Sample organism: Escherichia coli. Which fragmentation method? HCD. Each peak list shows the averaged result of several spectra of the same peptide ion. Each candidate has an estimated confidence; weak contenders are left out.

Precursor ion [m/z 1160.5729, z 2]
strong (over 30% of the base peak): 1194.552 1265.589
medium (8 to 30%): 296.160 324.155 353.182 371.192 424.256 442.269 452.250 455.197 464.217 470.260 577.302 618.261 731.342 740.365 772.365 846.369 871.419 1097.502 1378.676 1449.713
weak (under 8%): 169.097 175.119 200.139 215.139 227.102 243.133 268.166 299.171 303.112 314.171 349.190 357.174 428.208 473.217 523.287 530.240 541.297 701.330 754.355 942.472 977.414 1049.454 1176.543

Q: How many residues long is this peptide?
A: Residue count: 23.

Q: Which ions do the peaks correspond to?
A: 349.19 is y3, 464.22 is y4, 577.30 is y5, 740.37 is y6, 1097.50 is y9, 1194.55 is y10, 1265.59 is y11, 1378.68 is y12, 243.13 is b2, 314.17 is b3, 371.19 is b4, 470.26 is b5, 541.30 is b6, 701.33 is b8, 772.37 is b9, 942.47 is b11, 200.14 is y2-H2O, 1176.54 is y10-H2O, 296.16 is b3-H2O, 353.18 is b4-H2O, 452.25 is b5-H2O, 523.29 is b6-H2O, 754.36 is b9-H2O, 215.14 is a2, 442.27 is a5, 169.10 is int. AP, 227.10 is int. PE, 299.17 is int. AGVA, 303.11 is int. AGCA, 324.16 is int. PPE, 455.20 is int. PPEM, 618.26 is int. PPEMY, 731.34 is int. PPEMYI

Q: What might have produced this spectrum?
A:
1. ELAGVAGCAVAIAPPEMYIDMAK	99%

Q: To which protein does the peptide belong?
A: Triosephosphate isomerase (tpiA, P0A858), residues 29 to 51.

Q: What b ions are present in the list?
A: b2, b3, b4, b5, b6, b8, b9 and b11.